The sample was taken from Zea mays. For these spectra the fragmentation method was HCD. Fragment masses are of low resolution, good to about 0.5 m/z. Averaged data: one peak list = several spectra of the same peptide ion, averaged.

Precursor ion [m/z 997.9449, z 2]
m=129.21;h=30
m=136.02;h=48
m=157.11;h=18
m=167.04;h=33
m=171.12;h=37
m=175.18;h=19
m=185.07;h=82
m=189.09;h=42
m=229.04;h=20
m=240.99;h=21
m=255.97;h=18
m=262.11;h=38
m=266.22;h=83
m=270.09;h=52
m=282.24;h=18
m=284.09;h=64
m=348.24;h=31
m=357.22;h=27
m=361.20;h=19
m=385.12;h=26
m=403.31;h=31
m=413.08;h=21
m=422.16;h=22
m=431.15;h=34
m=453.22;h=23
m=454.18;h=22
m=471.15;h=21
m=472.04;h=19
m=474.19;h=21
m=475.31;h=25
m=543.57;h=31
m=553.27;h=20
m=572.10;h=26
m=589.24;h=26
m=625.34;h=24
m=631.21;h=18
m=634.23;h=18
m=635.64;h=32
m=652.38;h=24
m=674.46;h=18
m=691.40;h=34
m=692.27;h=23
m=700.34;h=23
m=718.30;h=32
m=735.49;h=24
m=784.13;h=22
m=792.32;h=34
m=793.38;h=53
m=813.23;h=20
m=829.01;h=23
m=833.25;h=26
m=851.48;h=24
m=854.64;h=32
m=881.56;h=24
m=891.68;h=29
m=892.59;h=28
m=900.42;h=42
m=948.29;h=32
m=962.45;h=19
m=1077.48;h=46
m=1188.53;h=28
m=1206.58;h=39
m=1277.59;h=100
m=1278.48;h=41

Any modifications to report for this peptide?
Modifications to report: none.

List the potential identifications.
TSVPSVFAEEDDENNVDK
Match confidence: 99%

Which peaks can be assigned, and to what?
262.11 -> y2; 361.20 -> y3; 475.31 -> y4; 589.24 -> y5; 718.30 -> y6; 833.25 -> y7; 948.29 -> y8; 1077.48 -> y9; 1206.58 -> y10; 854.64 -> y15²⁺; 189.09 -> b2; 385.12 -> b4; 1188.53 -> y10-H2O; 171.12 -> b2-H2O; 270.09 -> b3-H2O; 553.27 -> b6-H2O; 900.42 -> b9-H2O; 357.22 -> a4; 700.34 -> b7-H2O or y6-H2O; 1277.59 -> y11 or b12

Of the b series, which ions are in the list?
b2 and b4.

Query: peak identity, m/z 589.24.
The peak at m/z 589.24 comes from y5, that is, the last 5 residues (NNVDK), charge 1+.